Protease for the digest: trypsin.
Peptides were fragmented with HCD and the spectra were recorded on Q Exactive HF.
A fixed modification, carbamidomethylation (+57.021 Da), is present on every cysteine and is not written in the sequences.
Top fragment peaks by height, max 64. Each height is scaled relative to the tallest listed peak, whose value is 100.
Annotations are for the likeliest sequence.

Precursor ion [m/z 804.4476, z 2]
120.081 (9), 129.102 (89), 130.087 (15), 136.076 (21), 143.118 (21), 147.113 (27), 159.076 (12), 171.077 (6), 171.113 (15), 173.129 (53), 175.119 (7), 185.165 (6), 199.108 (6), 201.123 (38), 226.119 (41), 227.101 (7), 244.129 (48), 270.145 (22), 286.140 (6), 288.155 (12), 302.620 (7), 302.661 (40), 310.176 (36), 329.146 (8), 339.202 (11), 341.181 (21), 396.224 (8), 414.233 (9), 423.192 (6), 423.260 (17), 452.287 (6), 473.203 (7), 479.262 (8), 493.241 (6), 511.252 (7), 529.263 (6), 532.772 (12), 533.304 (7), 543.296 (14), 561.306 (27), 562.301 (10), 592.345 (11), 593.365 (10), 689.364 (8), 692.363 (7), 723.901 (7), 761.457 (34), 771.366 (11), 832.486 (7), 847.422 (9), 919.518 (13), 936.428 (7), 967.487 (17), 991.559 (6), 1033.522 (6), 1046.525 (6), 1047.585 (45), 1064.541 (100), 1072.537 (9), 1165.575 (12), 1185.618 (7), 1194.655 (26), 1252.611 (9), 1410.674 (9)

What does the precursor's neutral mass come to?
The expression (m/z − 1.00728) × 2 evaluates to 1606.881 Da.

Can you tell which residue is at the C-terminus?
Residue: lysine (K).

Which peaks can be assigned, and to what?
147.113: y1; 310.176: y2; 423.260: y3; 593.365: y5; 761.457: y7; 832.486: y8; 919.518: y9; 1047.585: y11; 1194.655: y12; 171.113: b2; 286.140: b3; 414.233: b4; 561.306: b5; 689.364: b7; 847.422: b9; 1072.537: b12; 1185.618: b13; 129.102: y1-H2O; 130.087: y1-NH3; 396.224: b4-H2O; 543.296: b5-H2O; 143.118: a2; 533.304: a5; 226.119: int. PAG; 339.202: int. PAGI; 452.287: int. PAGII; 120.081: imm. F; 136.076: imm. Y

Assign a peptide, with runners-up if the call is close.
GIDKFGASAPAGIIYK [secure]

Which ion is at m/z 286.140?
mz=286.140; ion=b3; description=the first 3 residues (GID), charge 1+